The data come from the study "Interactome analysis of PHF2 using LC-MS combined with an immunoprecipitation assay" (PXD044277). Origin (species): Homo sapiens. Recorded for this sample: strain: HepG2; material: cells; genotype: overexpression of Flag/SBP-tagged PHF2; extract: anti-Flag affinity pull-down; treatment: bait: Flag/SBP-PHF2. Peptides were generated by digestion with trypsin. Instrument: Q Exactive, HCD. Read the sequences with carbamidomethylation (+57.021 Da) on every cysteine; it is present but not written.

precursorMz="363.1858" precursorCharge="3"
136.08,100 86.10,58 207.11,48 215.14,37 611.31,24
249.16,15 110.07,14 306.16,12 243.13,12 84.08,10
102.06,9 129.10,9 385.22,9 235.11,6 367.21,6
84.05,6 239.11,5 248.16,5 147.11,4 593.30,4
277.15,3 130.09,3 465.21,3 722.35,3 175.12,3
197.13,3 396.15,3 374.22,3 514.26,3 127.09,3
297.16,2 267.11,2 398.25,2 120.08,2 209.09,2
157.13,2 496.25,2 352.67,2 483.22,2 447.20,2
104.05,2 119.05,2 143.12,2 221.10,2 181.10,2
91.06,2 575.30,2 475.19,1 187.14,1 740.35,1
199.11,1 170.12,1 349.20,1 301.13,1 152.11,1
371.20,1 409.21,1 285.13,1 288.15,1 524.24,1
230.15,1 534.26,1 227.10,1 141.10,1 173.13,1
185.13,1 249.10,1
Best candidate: AYLEPEHTK (prob. 99%)
PTMs: none | Chemical formula: C49H74N12O16 | Matched intensity: 88% | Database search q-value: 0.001 | Source protein: MOB kinase activator 2 (MOB2, Q70IA6) | Protein's organism: Homo sapiens | Observed mass: 1086.536 Da | Order not fixed by the main ion series: A1-Y2, L3-E4
Fragment ions: imm E-H2O 84.05, imm K-NH3 84.08, imm L/I 86.10, imm E 102.06, imm H 110.07, y1-H2O 129.10, y1-NH3 130.09, imm Y 136.08, y1 147.11, int(EP-CO) 199.11, a2 207.11, int(EP-H2O) 209.09, int(LE-CO) 215.14, int(HT-H2O) 221.10, int(EP) 227.10, y2-H2O 230.15, b2 235.11, int(HT) 239.11, int(LE) 243.13, y2 248.16, int(EH-H2O) 249.10, int(YL-CO) 249.16, int(EH) 267.11, int(YL) 277.15, y5-H2O^2 297.16, y5^2 306.16, y3-H2O 367.21, y3 385.22, int(PEHT) 465.21, y4-H2O 496.25, y4 514.26, y5-H2O 593.30, y5 611.31, y6-H2O 722.35